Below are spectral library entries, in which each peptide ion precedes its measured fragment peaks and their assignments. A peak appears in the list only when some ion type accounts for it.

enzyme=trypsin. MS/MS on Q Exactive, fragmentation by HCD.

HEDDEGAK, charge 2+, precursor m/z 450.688
101.108|0.02 "immonium K"
102.055|0.04 "immonium E"
110.072|1.00 "immonium H"
129.102|0.44 "y1-H2O"
130.086|0.31 "y1-NH3"
147.113|0.32 "y1"
187.072|0.02 "int(EG)"
200.139|0.03 "y2-H2O"
218.150|0.08 "y2"
231.062|0.02 "int(DD)"
239.114|0.12 "a2"
245.077|0.02 "int(ED)"
249.098|0.09 "b2-H2O"
267.109|0.17 "b2"
275.171|0.14 "y3"
302.098|0.03 "int(DEG)"
304.601|0.01 "b5-H2O²⁺"
313.606|0.01 "b5²⁺"
342.093|0.02 "int(EDD-H2O)"
360.103|0.01 "int(EDD)"
364.125|0.06 "b3-H2O"
373.136|0.01 "int(DEGA)"
382.135|0.05 "b3"
386.202|0.07 "y4-H2O"
404.213|0.10 "y4"
417.125|0.02 "int(DDEG)"
441.684|0.01 "p-H2O²⁺"
479.151|0.02 "b4-H2O"
497.163|0.16 "b4"
519.240|0.04 "y5"
598.207|0.02 "a5"
608.195|0.02 "b5-H2O"
626.205|0.04 "b5"
634.267|0.07 "y6"
665.220|0.03 "b6-H2O"
683.230|0.07 "b6"
726.265|0.04 "a7"
736.249|0.01 "b7-H2O"
745.294|0.03 "y7-H2O"
754.268|0.04 "b7"
763.309|0.12 "y7"
Probability: 0.99

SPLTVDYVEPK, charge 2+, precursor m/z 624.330
101.107|0.04 "immonium K"
102.055|0.03 "immonium E"
129.102|0.29 "y1-H2O"
130.086|0.09 "y1-NH3"
136.075|0.15 "immonium Y"
147.112|0.19 "y1"
157.097|0.79 "a2"
173.128|0.06 "int(TV-CO)"
183.112|0.02 "int(TV-H2O)"
183.149|0.34 "int(PL-CO)"
185.091|0.69 "b2"
187.108|0.02 "int(VD-CO)"
187.143|0.08 "int(LT-CO)"
197.128|0.04 "int(LT-H2O)"
201.123|0.07 "int(TV)"
211.144|0.19 "int(PL)"
215.104|0.02 "int(VD)"
215.139|0.07 "int(LT)"
226.154|0.23 "y2-H2O"
229.117|0.05 "int(VE)"
235.143|0.03 "int(YV-CO)"
244.165|1.00 "y2"
251.102|0.07 "int(DY-CO)"
263.138|0.05 "int(YV)"
279.096|0.10 "int(DY)"
280.164|0.18 "b3-H2O"
294.180|0.12 "int(PLT-H2O)"
298.140|0.03 "int(TVD-H2O)"
298.174|0.18 "b3"
312.191|0.10 "int(PLT)"
316.150|0.10 "int(TVD)"
355.197|0.42 "y3-H2O"
373.207|0.06 "y3"
378.164|0.14 "int(VDY)"
381.212|0.17 "b4-H2O"
399.222|0.07 "b4"
472.274|0.07 "y4"
477.234|0.04 "int(VDYV)"
479.215|0.10 "int(TVDY)"
480.278|0.04 "b5-H2O"
507.206|0.07 "int(DYVE)"
526.284|0.02 "int(PLTVD)"
571.805|0.06 "y10-H2O²⁺"
580.811|0.03 "y10²⁺"
635.338|0.14 "y5"
732.351|0.03 "y6-H2O"
750.363|0.20 "y6"
758.369|0.03 "b7-H2O"
849.432|0.18 "y7"
950.482|0.34 "y8"
1063.564|0.15 "y9"
Probability: 0.99

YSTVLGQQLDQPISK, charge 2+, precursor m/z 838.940
101.071|0.11 "immonium Q"
129.102|0.27 "y1-H2O"
130.086|0.09 "y1-NH3"
136.075|1.00 "immonium Y"
143.117|0.04 "int(LG-CO)"
147.112|0.17 "y1"
171.112|0.06 "int(LG)"
173.128|0.30 "int(TV-CO)"
183.112|0.11 "int(TV-H2O)"
183.148|0.15 "int(PI-CO)"
185.164|0.08 "int(VL-CO)"
186.086|0.06 "int(GQ)"
201.123|0.19 "int(TV)"
211.143|0.07 "int(PI)"
213.159|0.10 "int(VL)"
216.134|0.09 "y2-H2O"
223.107|0.14 "a2"
226.118|0.07 "int(QP)"
233.091|0.27 "b2-H2O"
234.144|0.61 "y2"
242.149|0.10 "int(QL)"
244.092|0.09 "int(DQ)"
251.102|0.14 "b2"
270.144|0.27 "int(STV-H2O)"
288.155|0.14 "int(STV)"
296.197|0.04 "int(TVL-H2O)"
298.175|0.08 "int(PIS)"
299.171|0.07 "int(LGQ)"
314.143|0.08 "int(GQQ)"
314.206|0.05 "int(TVL)"
334.138|0.89 "b3-H2O"
347.230|0.06 "y3"
352.149|0.12 "b3"
357.175|0.07 "int(QLD)"
401.238|0.07 "int(STVL)"
423.222|0.10 "a4"
427.228|0.07 "int(LGQQ)"
433.205|0.25 "b4-H2O"
444.280|0.80 "y4"
451.217|0.07 "b4"
536.305|0.04 "a5"
554.326|0.17 "y5-H2O"
555.315|0.26 "y5-NH3"
564.300|0.04 "b5"
572.335|0.15 "y5"
687.365|0.17 "y6"
800.448|0.15 "y7"
911.474|0.09 "y8-NH3"
1113.588|0.39 "y10"
Probability: 0.99

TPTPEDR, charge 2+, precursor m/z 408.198
102.055|0.06 "immonium E"
158.092|0.06 "y1-NH3"
171.112|0.63 "a2"
175.118|0.44 "y1"
181.096|0.11 "b2-H2O"
199.107|0.50 "b2"
227.101|0.03 "int(PE)"
258.623|0.37 "y4²⁺"
273.117|0.05 "y2-NH3"
290.145|0.34 "y2"
300.143|0.14 "y5-H2O²⁺"
309.146|0.05 "y5²⁺"
342.125|0.03 "int(PED)"
357.672|0.07 "y6²⁺"
419.185|0.18 "y3"
499.210|0.05 "y4-NH3"
516.239|1.00 "y4"
599.274|0.03 "y5-H2O"
617.287|0.29 "y5"
714.334|0.05 "y6"
Probability: 0.99

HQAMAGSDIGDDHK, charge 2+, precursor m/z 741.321
101.071|0.02 "immonium Q"
104.053|0.03 "immonium M"
110.071|1.00 "immonium H"
129.102|0.14 "y1-H2O"
130.086|0.06 "y1-NH3"
147.112|0.12 "y1"
172.108|0.02 "int(QA-CO)"
200.103|0.04 "int(QA)"
203.086|0.02 "int(AM)"
248.113|0.10 "b2-H2O"
249.097|0.32 "b2-NH3"
253.092|0.06 "int(DH)"
266.125|0.44 "b2"
266.161|0.14 "y2-H2O"
284.170|0.27 "y2"
319.150|0.16 "b3-H2O"
337.161|0.13 "b3"
381.188|0.02 "y3-H2O"
399.197|0.08 "y3"
468.204|0.06 "b4"
539.239|0.06 "b5"
553.232|0.02 "y5-H2O"
571.243|0.08 "y5"
663.788|0.03 "y13-H2O²⁺"
664.288|0.03 "y13-NH3²⁺"
666.328|0.03 "y6-H2O"
684.327|0.13 "y6"
732.318|0.04 "p-H2O²⁺"
732.820|0.05 "p-NH3²⁺"
798.317|0.06 "b8"
925.397|0.04 "y9-H2O"
943.406|0.11 "y9"
1014.442|0.08 "y10"
1145.482|0.07 "y11"
1198.486|0.13 "b12"
1216.523|0.13 "y12"
1327.545|0.04 "y13-NH3"
Probability: 0.99